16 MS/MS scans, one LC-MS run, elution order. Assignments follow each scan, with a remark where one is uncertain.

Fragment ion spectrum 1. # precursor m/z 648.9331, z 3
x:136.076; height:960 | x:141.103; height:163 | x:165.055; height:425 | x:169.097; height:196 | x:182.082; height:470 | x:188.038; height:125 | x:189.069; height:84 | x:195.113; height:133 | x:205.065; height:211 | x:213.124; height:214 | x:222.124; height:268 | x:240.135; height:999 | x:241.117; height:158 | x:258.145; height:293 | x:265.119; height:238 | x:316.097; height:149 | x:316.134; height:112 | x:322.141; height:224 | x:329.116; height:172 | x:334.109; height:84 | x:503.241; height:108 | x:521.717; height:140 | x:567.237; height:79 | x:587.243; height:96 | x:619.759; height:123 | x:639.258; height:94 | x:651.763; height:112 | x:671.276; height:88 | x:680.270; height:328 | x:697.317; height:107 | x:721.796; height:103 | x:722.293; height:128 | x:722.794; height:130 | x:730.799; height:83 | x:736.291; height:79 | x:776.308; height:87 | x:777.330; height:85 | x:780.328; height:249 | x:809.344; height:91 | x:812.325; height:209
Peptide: KEPAM[Oxidation]GGHGHSHGMEGM[Oxidation]Y [30%]; KEPAMGGHGHSHGM[Oxidation]EGM[Oxidation]Y [25%]
Same sequence; the site is what is uncertain.
Marked peaks (first sequence): y1 at 182.08 | y2 at 329.12 | b2 at 258.15 | b15²⁺ at 780.33 | y2-CH4SO at 265.12 | y3-CH4SO at 322.14 | y7-CH4SO at 776.31 | b2-H2O at 240.14 | b2-NH3 at 241.12 | b3-H2O²⁺ at 169.10 | internal GM at 189.07 | internal M[Oxidation]G at 205.07 | internal EGM[Oxidation]-H2O at 316.10 | internal PAM[Oxidation] at 316.13 | internal EGM[Oxidation] at 334.11 | internal PAM[Oxidation]GGH at 567.24 | imm. Y at 136.08

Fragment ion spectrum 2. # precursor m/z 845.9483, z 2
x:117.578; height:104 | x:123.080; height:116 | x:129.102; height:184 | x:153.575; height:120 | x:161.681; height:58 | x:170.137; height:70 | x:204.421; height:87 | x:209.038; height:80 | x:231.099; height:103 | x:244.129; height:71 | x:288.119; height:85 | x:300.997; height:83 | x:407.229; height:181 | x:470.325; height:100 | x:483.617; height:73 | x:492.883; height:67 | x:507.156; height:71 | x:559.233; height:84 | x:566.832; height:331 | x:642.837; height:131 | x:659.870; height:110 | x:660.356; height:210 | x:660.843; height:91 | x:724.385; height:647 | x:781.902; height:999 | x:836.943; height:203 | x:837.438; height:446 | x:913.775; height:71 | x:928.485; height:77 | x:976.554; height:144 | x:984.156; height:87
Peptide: KDEADRIVSNRPYK [90%]
Modified residues: none; Chemical formula: C72H119N23O24; Precursor error: +1.3 ppm; Bonds covered: 6 of 13; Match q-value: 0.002
Marked peaks: y3 at 407.23 | y8 at 976.55 | y9²⁺ at 566.83 | y11²⁺ at 659.87 | y12²⁺ at 724.39 | y13²⁺ at 781.90 | b2 at 244.13 | b5 at 559.23 | b11²⁺ at 642.84 | y1-H2O at 129.10 | precursor-H2O²⁺ at 836.94 | precursor-NH3²⁺ at 837.44

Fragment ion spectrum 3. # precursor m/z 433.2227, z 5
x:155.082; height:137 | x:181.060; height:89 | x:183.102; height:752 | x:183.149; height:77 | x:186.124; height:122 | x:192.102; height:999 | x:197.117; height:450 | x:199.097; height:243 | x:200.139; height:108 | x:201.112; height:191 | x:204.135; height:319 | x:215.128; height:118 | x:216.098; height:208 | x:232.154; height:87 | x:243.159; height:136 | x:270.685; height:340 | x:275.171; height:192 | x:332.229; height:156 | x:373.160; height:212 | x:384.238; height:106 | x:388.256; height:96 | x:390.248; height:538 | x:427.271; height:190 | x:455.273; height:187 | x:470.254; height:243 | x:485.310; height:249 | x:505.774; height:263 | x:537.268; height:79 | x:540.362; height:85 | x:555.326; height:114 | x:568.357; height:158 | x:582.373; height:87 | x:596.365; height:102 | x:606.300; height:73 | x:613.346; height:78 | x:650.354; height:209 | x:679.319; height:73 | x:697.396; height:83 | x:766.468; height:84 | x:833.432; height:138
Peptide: NLRTQYGM[Oxidation]TAAGGQDHLKGK [90%]
Modified residues: oxidation on M8; Chemical formula: C90H148N30O30S; Precursor error: +3.4 ppm; Bonds covered: 9 of 19; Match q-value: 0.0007
Marked peaks: y2 at 204.14 | y3 at 332.23 | y5 at 582.37 | y6 at 697.40 | y9²⁺ at 470.25 | y10²⁺ at 505.77 | b3 at 384.24 | b5 at 613.35 | b7 at 833.43 | y2-H2O at 186.12 | a2 at 200.14

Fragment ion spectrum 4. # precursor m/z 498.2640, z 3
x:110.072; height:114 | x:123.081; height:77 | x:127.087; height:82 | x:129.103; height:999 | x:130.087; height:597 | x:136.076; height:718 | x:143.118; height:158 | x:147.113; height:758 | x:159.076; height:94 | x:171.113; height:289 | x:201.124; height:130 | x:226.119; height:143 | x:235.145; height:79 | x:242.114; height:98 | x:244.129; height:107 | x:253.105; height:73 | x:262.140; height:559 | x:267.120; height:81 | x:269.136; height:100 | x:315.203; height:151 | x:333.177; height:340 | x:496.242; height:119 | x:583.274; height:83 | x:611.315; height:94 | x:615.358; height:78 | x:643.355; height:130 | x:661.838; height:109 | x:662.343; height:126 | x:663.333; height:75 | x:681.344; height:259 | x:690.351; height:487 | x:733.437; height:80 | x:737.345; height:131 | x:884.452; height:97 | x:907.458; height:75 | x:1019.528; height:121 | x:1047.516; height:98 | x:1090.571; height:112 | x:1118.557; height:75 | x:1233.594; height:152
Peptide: IGTTGRGIGPSYADK [99%]
Modified residues: none; Chemical formula: C64H105N19O22; Precursor error: +1.3 ppm; Bonds covered: 11 of 14; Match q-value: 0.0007
Marked peaks: y1 at 147.11 | y2 at 262.14 | y3 at 333.18 | y4 at 496.24 | y5 at 583.27 | y7 at 737.35 | y9 at 907.46 | y12²⁺ at 611.32 | y13²⁺ at 661.84 | y14²⁺ at 690.35 | b2 at 171.11 | b7 at 643.36 | y1-H2O at 129.10 | y1-NH3 at 130.09 | y2-H2O at 244.13 | y14-H2O²⁺ at 681.34 | a2 at 143.12 | a7 at 615.36 | internal GT at 159.08 | internal GPS at 242.11 | imm. Y at 136.08 | y13²⁺ isotope at 662.34

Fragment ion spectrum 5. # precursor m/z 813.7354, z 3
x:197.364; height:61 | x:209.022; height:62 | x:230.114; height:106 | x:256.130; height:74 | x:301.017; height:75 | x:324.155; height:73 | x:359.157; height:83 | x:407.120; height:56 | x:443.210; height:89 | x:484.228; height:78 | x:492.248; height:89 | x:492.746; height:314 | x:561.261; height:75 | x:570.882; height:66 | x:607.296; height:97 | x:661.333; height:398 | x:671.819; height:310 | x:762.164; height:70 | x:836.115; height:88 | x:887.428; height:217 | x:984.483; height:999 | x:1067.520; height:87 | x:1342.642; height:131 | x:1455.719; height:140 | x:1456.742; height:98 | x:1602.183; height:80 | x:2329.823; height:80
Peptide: TSTSGTRHGVTQELPPEPASMQK [90%]
Modified residues: none; Chemical formula: C101H167N31O37S; Precursor error: -0.7 ppm; Bonds covered: 7 of 22; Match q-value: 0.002
Marked peaks: y6 at 661.33 | y8 at 887.43 | b9²⁺ at 443.21 | b10 at 984.48 | b10²⁺ at 492.75 | b12²⁺ at 607.30 | b13 at 1342.64 | b13²⁺ at 671.82 | b14 at 1455.72 | b4-H2O at 359.16 | b10-NH3²⁺ at 484.23 | b11-H2O at 1067.52 | internal TQ at 230.11 | internal PAS at 256.13 | internal PPE at 324.16 | internal PPEPA at 492.25

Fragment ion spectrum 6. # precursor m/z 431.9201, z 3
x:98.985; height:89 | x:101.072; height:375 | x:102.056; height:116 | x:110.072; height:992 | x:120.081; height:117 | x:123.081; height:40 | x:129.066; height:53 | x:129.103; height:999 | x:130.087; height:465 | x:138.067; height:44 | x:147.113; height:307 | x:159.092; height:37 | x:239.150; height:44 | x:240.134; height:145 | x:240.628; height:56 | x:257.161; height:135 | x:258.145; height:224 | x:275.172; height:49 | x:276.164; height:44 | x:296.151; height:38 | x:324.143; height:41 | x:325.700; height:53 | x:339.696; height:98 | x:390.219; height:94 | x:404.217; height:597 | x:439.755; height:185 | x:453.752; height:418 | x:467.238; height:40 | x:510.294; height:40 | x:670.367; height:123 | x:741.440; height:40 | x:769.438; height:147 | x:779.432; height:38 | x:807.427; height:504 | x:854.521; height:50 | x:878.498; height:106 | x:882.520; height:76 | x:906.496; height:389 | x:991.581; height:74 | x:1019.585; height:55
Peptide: HWRVVEVIQK [99%]
Modified residues: none; Chemical formula: C60H96N18O14; Precursor error: +2.4 ppm; Bonds covered: 7 of 9; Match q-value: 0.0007
Marked peaks: y1 at 147.11 | y2 at 275.17 | b2 at 324.14 | b3²⁺ at 240.63 | b5²⁺ at 339.70 | b6 at 807.43 | b6²⁺ at 404.22 | b7 at 906.50 | b7²⁺ at 453.75 | b8 at 1019.59 | b8²⁺ at 510.29 | y1-H2O at 129.10 | y1-NH3 at 130.09 | y2-H2O at 257.16 | y2-NH3 at 258.15 | a2 at 296.15 | a6 at 779.43 | a7 at 878.50 | a8 at 991.58 | imm. Q at 101.07 | imm. E at 102.06 | imm. H at 110.07 | imm. W at 159.09

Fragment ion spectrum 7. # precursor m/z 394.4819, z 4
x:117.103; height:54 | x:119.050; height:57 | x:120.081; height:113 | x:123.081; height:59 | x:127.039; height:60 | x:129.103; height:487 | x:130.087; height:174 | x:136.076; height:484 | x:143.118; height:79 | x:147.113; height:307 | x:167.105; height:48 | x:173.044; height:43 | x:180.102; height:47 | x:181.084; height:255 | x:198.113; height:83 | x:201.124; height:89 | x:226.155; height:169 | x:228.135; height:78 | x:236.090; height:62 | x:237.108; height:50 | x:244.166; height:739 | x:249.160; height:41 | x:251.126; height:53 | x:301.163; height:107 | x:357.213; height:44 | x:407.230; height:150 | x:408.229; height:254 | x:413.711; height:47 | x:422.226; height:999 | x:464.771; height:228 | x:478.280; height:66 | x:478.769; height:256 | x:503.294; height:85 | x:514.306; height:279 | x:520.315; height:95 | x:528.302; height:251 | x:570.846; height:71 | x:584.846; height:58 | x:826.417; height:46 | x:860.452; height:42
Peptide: SSNRRIEIVLYPK [99%]
Modified residues: none; Chemical formula: C70H119N21O20; Precursor error: +2.8 ppm; Bonds covered: 7 of 12; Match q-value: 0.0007
Marked peaks: y1 at 147.11 | y2 at 244.17 | y3 at 407.23 | y4 at 520.32 | b5²⁺ at 301.16 | b7²⁺ at 422.23 | b8²⁺ at 478.77 | b9²⁺ at 528.30 | b10²⁺ at 584.85 | y1-H2O at 129.10 | y1-NH3 at 130.09 | y2-H2O at 226.16 | b7-NH3 at 826.42 | b7-NH3²⁺ at 413.71 | imm. Y at 136.08

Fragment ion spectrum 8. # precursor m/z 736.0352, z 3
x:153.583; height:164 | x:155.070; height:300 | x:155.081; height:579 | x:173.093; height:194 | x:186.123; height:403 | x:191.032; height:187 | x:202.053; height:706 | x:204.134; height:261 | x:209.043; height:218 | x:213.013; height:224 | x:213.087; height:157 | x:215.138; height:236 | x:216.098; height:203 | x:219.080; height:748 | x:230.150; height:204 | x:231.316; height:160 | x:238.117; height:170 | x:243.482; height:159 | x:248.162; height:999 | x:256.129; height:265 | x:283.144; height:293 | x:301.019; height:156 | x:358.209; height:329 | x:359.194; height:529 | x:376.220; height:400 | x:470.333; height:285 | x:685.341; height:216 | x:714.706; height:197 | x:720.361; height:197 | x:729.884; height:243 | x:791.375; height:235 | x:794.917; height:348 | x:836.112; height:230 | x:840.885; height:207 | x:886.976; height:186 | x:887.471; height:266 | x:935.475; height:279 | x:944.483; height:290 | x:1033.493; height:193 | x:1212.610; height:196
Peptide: AM[Oxidation]TNGKEVGLRLEWNDQTK [90%]
Modified residues: oxidation on M2; Chemical formula: C93H152N28O32S; Precursor error: -0.5 ppm; Bonds covered: 7 of 18; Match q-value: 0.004
Marked peaks: y2 at 248.16 | y3 at 376.22 | y6 at 791.38 | y8 at 1033.49 | y12²⁺ at 729.88 | y15²⁺ at 886.98 | b2 at 219.08 | y2-H2O at 230.15 | y3-H2O at 358.21 | y3-NH3 at 359.19 | y16-NH3²⁺ at 935.48 | b2-CH4SO at 155.08 | b3-CH4SO at 256.13 | precursor-CH4SO³⁺ at 714.71 | y15²⁺ isotope at 887.47

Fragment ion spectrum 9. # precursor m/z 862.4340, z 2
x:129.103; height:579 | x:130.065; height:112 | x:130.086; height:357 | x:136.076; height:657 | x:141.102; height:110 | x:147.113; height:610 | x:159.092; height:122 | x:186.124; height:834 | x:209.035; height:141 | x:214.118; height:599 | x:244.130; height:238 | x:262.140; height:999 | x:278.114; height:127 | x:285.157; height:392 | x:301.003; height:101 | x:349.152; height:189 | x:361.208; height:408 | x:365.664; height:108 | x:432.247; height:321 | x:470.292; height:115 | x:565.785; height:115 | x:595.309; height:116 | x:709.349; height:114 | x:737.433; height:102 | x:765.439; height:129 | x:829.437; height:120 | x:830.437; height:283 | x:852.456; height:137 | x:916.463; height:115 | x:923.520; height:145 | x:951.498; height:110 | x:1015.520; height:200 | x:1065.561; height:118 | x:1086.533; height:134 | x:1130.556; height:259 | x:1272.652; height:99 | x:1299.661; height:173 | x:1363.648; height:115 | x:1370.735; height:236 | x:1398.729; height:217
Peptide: NVAVM[Oxidation]RAAWNYAVDK [99%]
Modified residues: oxidation on M5; Chemical formula: C76H118N22O22S; Precursor error: +1.3 ppm; Bonds covered: 9 of 14; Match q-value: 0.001
Marked peaks: y1 at 147.11 | y2 at 262.14 | y3 at 361.21 | y4 at 432.25 | y5 at 595.31 | y6 at 709.35 | b2 at 214.12 | b3 at 285.16 | b8 at 829.44 | b9 at 1015.52 | b12 at 1363.65 | y1-H2O at 129.10 | y1-NH3 at 130.09 | y2-H2O at 244.13 | b8-CH4SO at 765.44 | b10-CH4SO at 1065.56 | b12-CH4SO at 1299.66 | b13-CH4SO at 1398.73 | a2 at 186.12 | precursor-CH4SO²⁺ at 830.44 | internal NY at 278.11 | internal NYA at 349.15 | imm. Y at 136.08 | imm. W at 159.09

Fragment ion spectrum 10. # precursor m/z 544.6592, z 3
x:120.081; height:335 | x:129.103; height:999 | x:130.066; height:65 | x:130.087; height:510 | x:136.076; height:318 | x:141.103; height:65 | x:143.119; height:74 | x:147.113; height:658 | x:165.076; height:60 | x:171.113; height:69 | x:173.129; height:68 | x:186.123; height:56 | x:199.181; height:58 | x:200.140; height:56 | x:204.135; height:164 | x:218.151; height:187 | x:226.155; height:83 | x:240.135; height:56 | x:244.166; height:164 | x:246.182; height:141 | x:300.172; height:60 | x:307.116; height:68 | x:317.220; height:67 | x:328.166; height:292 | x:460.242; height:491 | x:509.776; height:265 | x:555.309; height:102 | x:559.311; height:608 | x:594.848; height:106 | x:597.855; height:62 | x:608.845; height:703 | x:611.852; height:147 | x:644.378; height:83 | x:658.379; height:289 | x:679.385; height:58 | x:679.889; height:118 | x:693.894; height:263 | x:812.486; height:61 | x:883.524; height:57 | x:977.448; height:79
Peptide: RRYASLGDVVVVAVK [99%]
Modified residues: none; Chemical formula: C73H126N22O20; Precursor error: +2.4 ppm; Bonds covered: 7 of 14; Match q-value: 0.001
Marked peaks: y1 at 147.11 | y2 at 246.18 | y3 at 317.22 | b8²⁺ at 460.24 | b9²⁺ at 509.78 | b10²⁺ at 559.31 | b11²⁺ at 608.85 | b12²⁺ at 658.38 | b13²⁺ at 693.89 | y1-H2O at 129.10 | y1-NH3 at 130.09 | internal LG-CO at 143.12 | internal LG at 171.11 | imm. Y at 136.08

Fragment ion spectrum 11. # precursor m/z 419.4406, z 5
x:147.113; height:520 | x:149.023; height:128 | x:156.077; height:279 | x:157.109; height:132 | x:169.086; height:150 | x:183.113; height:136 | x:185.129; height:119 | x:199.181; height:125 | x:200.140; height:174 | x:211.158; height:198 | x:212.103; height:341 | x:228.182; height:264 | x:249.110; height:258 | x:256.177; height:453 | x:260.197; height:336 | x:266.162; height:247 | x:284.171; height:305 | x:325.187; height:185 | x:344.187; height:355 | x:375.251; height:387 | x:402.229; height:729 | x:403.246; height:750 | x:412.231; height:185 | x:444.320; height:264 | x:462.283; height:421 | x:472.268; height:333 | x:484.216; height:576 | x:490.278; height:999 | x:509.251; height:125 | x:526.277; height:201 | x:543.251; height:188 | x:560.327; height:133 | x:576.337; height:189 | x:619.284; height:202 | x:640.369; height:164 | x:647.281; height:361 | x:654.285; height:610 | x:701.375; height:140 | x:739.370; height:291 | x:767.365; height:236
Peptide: RVFSPNLQTVRAVVNGAHK [99%]
Modified residues: none; Chemical formula: C92H153N31O25; Precursor error: +0.6 ppm; Bonds covered: 10 of 18; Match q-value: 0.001
Marked peaks: y1 at 147.11 | y2 at 284.17 | y4 at 412.23 | y5 at 526.28 | y11²⁺ at 576.34 | y12²⁺ at 640.37 | b2 at 256.18 | b3 at 403.25 | b4 at 490.28 | b6 at 701.38 | y2-H2O at 266.16 | y5-NH3 at 509.25 | b4-H2O at 472.27 | a2 at 228.18 | a3 at 375.25 | a4 at 462.28 | internal PN at 212.10 | internal PNL at 325.19

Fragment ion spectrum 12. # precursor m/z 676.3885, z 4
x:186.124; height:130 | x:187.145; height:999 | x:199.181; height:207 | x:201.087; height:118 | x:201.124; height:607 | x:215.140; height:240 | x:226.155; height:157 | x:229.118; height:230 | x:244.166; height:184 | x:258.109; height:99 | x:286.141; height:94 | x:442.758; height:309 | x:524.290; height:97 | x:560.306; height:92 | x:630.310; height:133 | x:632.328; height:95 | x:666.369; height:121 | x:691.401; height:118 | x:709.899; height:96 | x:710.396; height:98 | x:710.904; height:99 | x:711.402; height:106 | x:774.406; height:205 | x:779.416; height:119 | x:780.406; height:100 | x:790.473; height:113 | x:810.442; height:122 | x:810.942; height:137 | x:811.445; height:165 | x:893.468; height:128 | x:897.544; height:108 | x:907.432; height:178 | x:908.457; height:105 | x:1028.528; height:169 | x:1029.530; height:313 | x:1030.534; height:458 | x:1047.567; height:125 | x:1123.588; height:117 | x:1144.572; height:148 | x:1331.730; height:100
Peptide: RHGAVLGVQEVPKPDVSRYGIVTPK [60%]
Marked peaks: y2 at 244.17 | y12 at 1331.73 | y12²⁺ at 666.37 | b7 at 691.40 | b8 at 790.47 | b10 at 1047.57 | b10²⁺ at 524.29 | y2-H2O at 226.16 | b10-NH3 at 1030.53

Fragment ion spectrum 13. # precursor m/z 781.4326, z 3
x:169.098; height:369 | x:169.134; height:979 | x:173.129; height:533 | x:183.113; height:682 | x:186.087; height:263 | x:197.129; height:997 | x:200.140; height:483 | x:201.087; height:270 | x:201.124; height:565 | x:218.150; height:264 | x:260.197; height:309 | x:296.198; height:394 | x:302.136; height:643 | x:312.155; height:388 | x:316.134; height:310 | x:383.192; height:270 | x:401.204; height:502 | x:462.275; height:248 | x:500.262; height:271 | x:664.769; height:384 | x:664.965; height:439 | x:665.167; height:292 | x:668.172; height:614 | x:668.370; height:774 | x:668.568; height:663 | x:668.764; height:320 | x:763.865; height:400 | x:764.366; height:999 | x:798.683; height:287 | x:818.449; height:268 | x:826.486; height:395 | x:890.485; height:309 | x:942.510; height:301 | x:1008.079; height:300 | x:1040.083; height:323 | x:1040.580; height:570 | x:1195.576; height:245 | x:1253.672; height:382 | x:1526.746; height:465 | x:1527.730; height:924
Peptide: AKPVIDM[Oxidation]IRGQQVPM[Oxidation]ALAMLK [85%]
Modified residues: oxidation on M7 and oxidation on M15; Chemical formula: C102H180N28O28S3; Precursor error: +3.2 ppm; Bonds covered: 4 of 20; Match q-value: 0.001
Marked peaks: y2 at 260.20 | y4 at 462.28 | y8 at 890.49 | b2 at 200.14 | y8-CH4SO at 826.49 | b2-NH3 at 183.11 | b12-H2O²⁺ at 668.37

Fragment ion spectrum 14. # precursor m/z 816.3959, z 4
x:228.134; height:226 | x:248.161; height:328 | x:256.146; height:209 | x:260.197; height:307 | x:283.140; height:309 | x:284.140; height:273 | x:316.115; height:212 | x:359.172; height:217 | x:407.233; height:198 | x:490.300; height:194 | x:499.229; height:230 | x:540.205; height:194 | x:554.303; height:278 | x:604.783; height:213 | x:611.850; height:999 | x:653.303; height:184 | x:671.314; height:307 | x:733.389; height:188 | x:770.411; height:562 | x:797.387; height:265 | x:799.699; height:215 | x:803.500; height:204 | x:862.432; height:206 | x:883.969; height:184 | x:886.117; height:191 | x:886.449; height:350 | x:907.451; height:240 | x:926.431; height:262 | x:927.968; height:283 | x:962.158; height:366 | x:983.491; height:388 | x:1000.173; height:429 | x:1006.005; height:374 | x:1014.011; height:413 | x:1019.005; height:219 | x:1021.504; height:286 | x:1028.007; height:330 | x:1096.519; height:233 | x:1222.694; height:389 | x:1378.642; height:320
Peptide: AEDGGIGARGPWEPVRTGFTPGQENEFM[Oxidation]IK [90%]
Modified residues: oxidation on M28; Chemical formula: C143H216N40O46S; Precursor error: +1.0 ppm; Bonds covered: 9 of 29; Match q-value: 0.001
Marked peaks: y2 at 260.20 | y3 at 407.23 | y4 at 554.30 | y6 at 797.39 | y7 at 926.43 | y10²⁺ at 604.78 | y24³⁺ at 907.45 | y28³⁺ at 1021.50 | b3 at 316.12 | b20²⁺ at 1028.01 | y4-CH4SO at 490.30 | y6-CH4SO at 733.39 | y7-CH4SO at 862.43 | b20-H2O²⁺ at 1019.01 | internal GGI at 228.13 | internal PGQ at 283.14

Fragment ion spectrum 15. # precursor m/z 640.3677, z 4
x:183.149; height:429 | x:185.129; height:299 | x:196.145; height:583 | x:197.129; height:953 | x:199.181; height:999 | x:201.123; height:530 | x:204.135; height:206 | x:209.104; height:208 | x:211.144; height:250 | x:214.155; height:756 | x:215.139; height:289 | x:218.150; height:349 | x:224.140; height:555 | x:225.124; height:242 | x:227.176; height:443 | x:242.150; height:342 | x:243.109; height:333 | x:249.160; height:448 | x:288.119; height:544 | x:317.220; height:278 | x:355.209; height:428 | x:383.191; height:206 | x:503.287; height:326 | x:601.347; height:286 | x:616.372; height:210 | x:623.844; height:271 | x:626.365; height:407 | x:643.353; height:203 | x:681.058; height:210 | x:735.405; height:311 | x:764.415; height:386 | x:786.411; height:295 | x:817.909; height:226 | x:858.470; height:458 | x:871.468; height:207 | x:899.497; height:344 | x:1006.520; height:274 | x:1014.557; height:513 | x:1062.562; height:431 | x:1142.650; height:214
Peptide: QLLYSEAARASILKGVNQLADAVK [90%]
Modified residues: none; Chemical formula: C113H192N32O35; Precursor error: +7.4 ppm; Bonds covered: 9 of 23; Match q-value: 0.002
Marked peaks: y3 at 317.22 | y5 at 503.29 | y6 at 616.37 | y8 at 858.47 | y10 at 1014.56 | y11 at 1142.65 | y20³⁺ at 681.06 | y21³⁺ at 735.41 | b2 at 242.15 | b2-H2O at 224.14 | b2-NH3 at 225.12 | b12-H2O²⁺ at 643.35 | b17-NH3²⁺ at 899.50 | a2 at 214.16 | internal SEA at 288.12

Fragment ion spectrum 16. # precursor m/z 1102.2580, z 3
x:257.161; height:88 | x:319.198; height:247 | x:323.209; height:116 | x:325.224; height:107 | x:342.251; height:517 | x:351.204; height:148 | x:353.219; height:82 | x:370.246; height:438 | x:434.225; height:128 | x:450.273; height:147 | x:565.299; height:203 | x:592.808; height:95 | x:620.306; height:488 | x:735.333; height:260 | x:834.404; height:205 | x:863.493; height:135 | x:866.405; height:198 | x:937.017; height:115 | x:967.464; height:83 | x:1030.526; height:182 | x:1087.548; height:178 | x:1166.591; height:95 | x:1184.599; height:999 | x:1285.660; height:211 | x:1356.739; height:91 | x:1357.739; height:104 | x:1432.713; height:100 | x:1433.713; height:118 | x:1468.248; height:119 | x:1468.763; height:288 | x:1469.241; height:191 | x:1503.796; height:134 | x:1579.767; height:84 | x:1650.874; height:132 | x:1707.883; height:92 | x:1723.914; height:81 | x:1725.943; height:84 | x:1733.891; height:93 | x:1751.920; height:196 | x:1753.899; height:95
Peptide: KAGIPLTQTRVGSMLTAFFTPGPVVDWDTAK [90%]
Modified residues: none; Chemical formula: C151H238N38O43S; Precursor error: +5.9 ppm; Bonds covered: 13 of 30; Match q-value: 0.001
Marked peaks: y3 at 319.20 | y4 at 434.23 | y5 at 620.31 | y6 at 735.33 | y7 at 834.40 | y9 at 1030.53 | y10 at 1087.55 | y11 at 1184.60 | y11²⁺ at 592.81 | y12 at 1285.66 | y13 at 1432.71 | y14 at 1579.77 | y27²⁺ at 1468.25 | b3 at 257.16 | b4 at 370.25 | b17²⁺ at 863.49 | b18²⁺ at 937.02 | y11-H2O at 1166.59 | b4-NH3 at 353.22 | b5-NH3 at 450.27 | a4 at 342.25 | internal PGPV at 351.20 | internal PGPVVD at 565.30 | y13 isotope at 1433.71

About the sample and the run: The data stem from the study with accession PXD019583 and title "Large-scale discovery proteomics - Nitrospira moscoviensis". The sample was obtained from Nitrospira moscoviensis. The digest was prepared with trypsin. Spectra from Q Exactive.